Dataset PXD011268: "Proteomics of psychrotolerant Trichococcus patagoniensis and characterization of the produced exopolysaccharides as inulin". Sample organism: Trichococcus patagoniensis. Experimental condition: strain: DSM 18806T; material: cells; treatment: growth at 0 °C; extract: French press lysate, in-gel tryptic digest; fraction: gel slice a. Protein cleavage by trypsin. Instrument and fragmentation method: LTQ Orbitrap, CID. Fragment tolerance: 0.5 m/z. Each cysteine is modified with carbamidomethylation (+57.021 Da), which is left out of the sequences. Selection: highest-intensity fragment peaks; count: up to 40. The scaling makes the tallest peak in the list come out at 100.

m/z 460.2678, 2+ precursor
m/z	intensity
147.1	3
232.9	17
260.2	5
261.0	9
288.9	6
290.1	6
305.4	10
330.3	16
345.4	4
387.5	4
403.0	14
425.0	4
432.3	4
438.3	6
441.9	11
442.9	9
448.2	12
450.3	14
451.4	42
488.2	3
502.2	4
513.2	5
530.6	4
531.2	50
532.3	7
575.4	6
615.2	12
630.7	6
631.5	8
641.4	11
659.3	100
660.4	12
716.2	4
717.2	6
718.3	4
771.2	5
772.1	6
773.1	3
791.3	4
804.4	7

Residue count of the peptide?
8 amino acid residues.

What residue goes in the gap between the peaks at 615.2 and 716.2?
Spacing 101.0 -> threonine (T), residue mass 101.0.

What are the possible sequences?
FIKPETGK
How sure: 0.98

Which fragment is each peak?
mz,ion
659.3,y6
531.2,y5
451.4,prec-H2O^2
330.3,y6^2
660.4,y6+i
615.2,b5
641.4,y6-H2O
261.0,b2
532.3,y5+i
513.2,y5-H2O
716.2,b6
147.1,y1